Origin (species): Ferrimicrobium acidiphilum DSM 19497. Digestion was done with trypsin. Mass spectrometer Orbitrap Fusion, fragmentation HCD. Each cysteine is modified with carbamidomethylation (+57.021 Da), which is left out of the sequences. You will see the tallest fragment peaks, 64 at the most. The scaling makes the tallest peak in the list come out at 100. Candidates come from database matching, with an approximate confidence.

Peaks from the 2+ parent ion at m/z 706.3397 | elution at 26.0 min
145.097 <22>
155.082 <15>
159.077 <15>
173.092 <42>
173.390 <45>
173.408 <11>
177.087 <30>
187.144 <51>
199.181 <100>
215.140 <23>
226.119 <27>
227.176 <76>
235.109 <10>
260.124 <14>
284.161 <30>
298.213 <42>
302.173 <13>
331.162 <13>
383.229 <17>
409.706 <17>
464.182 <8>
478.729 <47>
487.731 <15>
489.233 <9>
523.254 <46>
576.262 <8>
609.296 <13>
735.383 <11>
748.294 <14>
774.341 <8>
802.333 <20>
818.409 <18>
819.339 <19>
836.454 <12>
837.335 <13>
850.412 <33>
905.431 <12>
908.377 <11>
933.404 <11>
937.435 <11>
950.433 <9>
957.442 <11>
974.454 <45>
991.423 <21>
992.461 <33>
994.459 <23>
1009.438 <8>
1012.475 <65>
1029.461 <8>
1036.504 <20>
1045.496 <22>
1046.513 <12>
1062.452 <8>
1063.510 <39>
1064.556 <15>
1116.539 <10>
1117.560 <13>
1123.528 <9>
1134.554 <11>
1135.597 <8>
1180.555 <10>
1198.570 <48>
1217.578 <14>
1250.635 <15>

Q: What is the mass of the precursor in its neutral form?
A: That works out to 1410.665 Da: (m/z − 1.00728) × 2.

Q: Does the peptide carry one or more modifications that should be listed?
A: Modifications to report: none.

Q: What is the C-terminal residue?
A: Serine (S).

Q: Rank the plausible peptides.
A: LIAYNDQSSAATAS
Certainty: 99%

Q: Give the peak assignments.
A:
mz,ion
159.077,y2-H2O
177.087,y2
199.181,a2
227.176,b2
260.124,y3-H2O
298.213,b3
331.162,y4-H2O
464.182,internal-AYND
489.233,y6-H2O
576.262,y7-H2O
818.409,b7
819.339,y9-H2O
905.431,b8
933.404,y10-H2O
974.454,b9-H2O
992.461,b9
1045.496,b10-H2O
1063.510,b10
1116.539,b11-H2O
1134.554,b11
1217.578,b12-H2O

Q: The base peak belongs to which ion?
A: The ion at m/z 199.181 is a2, corresponding to the first 2 residues (LI), charge 1+, minus CO.

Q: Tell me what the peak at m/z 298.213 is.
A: The peak at m/z 298.213 belongs to b3, i.e. the first 3 residues (LIA), charge 1+.

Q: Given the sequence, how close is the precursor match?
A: Error in ppm: +1.5 (calculated m/z 706.3386).